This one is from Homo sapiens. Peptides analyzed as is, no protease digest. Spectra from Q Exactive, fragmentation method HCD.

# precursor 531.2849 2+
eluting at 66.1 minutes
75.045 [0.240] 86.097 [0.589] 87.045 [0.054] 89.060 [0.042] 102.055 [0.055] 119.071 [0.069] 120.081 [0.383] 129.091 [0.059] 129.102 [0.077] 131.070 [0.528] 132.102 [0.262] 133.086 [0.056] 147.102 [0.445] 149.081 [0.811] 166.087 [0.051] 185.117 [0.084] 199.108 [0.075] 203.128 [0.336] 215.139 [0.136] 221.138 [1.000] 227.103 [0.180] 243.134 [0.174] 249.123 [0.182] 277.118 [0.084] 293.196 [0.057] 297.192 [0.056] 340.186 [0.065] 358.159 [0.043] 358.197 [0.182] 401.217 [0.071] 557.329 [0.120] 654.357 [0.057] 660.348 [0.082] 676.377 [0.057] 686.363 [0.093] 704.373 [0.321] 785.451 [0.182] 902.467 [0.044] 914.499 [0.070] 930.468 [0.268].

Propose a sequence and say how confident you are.
* FEGRITPEL 99%

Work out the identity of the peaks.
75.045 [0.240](unassigned) 86.097 [0.589](immonium L/I) 87.045 [0.054](unassigned) 89.060 [0.042](unassigned) 102.055 [0.055](immonium E) 119.071 [0.069](unassigned) 120.081 [0.383](immonium F) 129.091 [0.059](unassigned) 129.102 [0.077](unassigned) 131.070 [0.528](unassigned) 132.102 [0.262](y1+) 133.086 [0.056](unassigned) 147.102 [0.445](unassigned) 149.081 [0.811](unassigned) 166.087 [0.051](unassigned) 185.117 [0.084](unassigned) 199.108 [0.075](unassigned) 203.128 [0.336](unassigned) 215.139 [0.136](unassigned) 221.138 [1.000](unassigned) 227.103 [0.180](unassigned) 243.134 [0.174](y2-H2O+) 249.123 [0.182](a2+) 277.118 [0.084](b2+) 293.196 [0.057](unassigned) 297.192 [0.056](unassigned) 340.186 [0.065](y3-H2O+) 358.159 [0.043](unassigned) 358.197 [0.182](y3+) 401.217 [0.071](b7++) 557.329 [0.120](unassigned) 654.357 [0.057](unassigned) 660.348 [0.082](unassigned) 676.377 [0.057](a6+) 686.363 [0.093](b6-H2O+) 704.373 [0.321](b6+) 785.451 [0.182](y7+) 902.467 [0.044](a8+) 914.499 [0.070](y8+) 930.468 [0.268](b8+).

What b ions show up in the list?
b2, b6, b7 and b8.

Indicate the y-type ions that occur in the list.
y1, y3, y7 and y8.

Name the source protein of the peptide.
Hexokinase-1 (HK1, P19367), residues 320 to 328.